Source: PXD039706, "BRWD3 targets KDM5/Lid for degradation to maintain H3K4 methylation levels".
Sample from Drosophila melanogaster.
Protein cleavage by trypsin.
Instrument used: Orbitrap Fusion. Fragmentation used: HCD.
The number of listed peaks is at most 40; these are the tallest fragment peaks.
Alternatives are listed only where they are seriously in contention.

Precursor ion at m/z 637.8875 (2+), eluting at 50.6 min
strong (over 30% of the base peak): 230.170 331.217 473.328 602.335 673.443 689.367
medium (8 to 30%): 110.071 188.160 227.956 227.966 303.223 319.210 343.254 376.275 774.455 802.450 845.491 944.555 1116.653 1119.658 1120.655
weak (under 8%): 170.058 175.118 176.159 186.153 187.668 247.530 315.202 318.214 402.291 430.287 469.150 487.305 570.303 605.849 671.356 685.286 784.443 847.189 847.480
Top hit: (+229.16)-TVGDSLPK(+229.16), secure
Mods: a TMT 6/10/11-plex tag on the N-terminus and a TMT 6/10/11-plex tag on K8; Formula: C51[13C]8H101N11[15N]2O17; Precursor mass error: -3.4 ppm; Explained intensity: 69%; Bond coverage: 7 of 7; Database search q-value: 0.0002; Source protein: Vesicle-fusing ATPase 2 (Nsf2, P54351); Organism: Drosophila melanogaster; Observed mass: 1273.760 Da; Order not fixed by the main ion series: none
Peak assignments: y2 473.328; cleaved tag 230.170; b4 602.335; b1 331.217; y4 673.443; b5 689.367; b6 802.450; y1 376.275; y6 845.491; a6 774.455; a1 303.223; y7 944.555; a2 402.291; b6-H2O 784.443; b3 487.305; b2 430.287; b5-H2O 671.356